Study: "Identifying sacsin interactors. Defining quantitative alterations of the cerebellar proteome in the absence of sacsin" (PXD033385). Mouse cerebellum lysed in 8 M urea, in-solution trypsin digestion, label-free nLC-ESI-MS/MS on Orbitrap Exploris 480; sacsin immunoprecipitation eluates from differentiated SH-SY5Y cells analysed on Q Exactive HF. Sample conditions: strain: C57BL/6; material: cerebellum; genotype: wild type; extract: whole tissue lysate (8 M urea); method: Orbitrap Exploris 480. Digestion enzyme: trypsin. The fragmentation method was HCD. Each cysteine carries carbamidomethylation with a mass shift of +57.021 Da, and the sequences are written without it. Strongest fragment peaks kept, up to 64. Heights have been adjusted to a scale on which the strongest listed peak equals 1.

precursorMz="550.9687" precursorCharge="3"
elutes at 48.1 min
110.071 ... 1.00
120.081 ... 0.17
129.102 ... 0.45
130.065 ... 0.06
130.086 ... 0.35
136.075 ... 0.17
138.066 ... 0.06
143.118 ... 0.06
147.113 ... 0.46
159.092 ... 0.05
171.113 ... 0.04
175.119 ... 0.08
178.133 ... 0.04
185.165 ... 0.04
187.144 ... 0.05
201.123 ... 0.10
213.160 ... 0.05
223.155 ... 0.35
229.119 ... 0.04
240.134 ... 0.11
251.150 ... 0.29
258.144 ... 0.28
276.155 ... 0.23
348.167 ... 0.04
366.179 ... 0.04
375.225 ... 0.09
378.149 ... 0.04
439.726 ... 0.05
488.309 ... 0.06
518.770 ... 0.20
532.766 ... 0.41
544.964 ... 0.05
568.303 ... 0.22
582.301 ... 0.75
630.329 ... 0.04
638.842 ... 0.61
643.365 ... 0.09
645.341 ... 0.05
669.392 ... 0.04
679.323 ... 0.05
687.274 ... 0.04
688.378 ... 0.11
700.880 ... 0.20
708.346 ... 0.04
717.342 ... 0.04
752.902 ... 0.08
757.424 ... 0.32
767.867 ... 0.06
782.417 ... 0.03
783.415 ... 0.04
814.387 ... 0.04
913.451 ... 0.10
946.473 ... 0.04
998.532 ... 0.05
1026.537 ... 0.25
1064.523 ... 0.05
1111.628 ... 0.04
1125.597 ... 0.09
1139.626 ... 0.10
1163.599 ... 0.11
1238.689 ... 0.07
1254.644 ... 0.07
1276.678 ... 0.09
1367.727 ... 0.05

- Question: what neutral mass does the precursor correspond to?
  The value is 1649.884 Da, the product of (m/z − 1.00728) and 3.

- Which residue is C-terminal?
  Lysine (K).

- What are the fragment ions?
  - 147.113: y1
- 276.155: y2
- 375.225: y3
- 488.309: y4
- 643.365: y10^2
- 700.880: y11^2
- 757.424: y12^2
- 251.150: b2
- 366.179: b3
- 240.134: b4^2
- 439.726: b7^2
- 1064.523: b8
- 532.766: b8^2
- 1163.599: b9
- 582.301: b9^2
- 1276.678: b10
- 638.842: b10^2
- 688.378: b11^2
- 752.902: b12^2
- 129.102: y1-H2O
- 130.086: y1-NH3
- 258.144: y2-H2O
- 348.167: b3-H2O
- 630.329: b10-NH3^2
- 223.155: a2
- 544.964: parent-H2O^3
- 185.165: internal VL-CO
- 201.123: internal LD-CO
- 213.160: internal VL
- 229.119: internal LD
- 110.071: Imm-H
- 159.092: Imm-W

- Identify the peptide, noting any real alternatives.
  HLDLERNWVLVEK
Confidence in the match: high, 99%

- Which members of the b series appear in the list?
  b2, b3, b4, b7, b8, b9, b10, b11 and b12.

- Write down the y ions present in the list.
  y1, y2, y3, y4, y10, y11 and y12.

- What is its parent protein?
  Adenosine kinase (Adk, P55264, Mus musculus), residues 165 to 177.

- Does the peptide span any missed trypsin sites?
  Missed after R6; count 1.